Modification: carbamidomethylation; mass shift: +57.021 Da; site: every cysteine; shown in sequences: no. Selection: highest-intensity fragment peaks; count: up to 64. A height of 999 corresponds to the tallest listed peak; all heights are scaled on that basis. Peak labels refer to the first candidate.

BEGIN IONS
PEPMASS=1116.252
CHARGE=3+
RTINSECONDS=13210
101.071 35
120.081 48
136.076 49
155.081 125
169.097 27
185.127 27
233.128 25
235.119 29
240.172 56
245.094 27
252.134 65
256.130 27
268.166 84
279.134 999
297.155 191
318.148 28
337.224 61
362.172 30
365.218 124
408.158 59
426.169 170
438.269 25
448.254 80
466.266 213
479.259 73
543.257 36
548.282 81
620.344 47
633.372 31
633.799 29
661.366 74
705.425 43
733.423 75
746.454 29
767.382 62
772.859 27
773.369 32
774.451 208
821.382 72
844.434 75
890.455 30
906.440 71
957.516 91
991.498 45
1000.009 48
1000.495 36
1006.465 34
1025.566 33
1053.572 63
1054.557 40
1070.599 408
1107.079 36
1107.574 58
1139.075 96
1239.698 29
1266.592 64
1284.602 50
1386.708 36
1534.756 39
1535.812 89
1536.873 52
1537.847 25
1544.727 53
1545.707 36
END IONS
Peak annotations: imm(Q) = 101.071; imm(Y) = 136.076; PG internal = 155.081; b2 = 169.097; PH internal = 235.119; M(+15.99)P internal = 245.094; PPG internal = 252.134; TPG internal = 256.130; PGL internal = 268.166; y2 = 279.134; b3 = 297.155; GLM(+15.99) internal = 318.148; y3-64 = 362.172; LPPG internal = 365.218; y3-18 = 408.158; y3 = 426.169; PPGLT internal = 466.266; PQGLM(+15.99) internal = 543.257; b6 = 548.282; y11-18^2+ = 633.799; y13^2+ = 772.859; y7 = 821.382; b9 = 844.434; y16^2+ = 906.440; b10 = 957.516; b11-17 = 1053.572; b11 = 1070.599; y21-64^2+ = 1107.079; y21-64^2+ isotope = 1107.574; y21^2+ = 1139.075; y11-18 = 1266.592; y11 = 1284.602; y13 = 1544.727
Suggested sequence: PAQPPGPAQILPPGLTPGLPYPHQTPQGLM(+15.99)PY
Confidence: 0.90
Modifications: oxidation on M30
Molecular formula: C156H236N38O42S
Monoisotopic mass: 3345.7220 Da
Explained intensity: 70%
Backbone bonds with an ion: 12 of 31
Protein: Serrate RNA effector molecule homolog (SRRT, Q9BXP5)
Position in protein: 767-798
Precursor neutral mass: 3345.734 Da

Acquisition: This one is from Homo sapiens. Ions fragmented via HCD.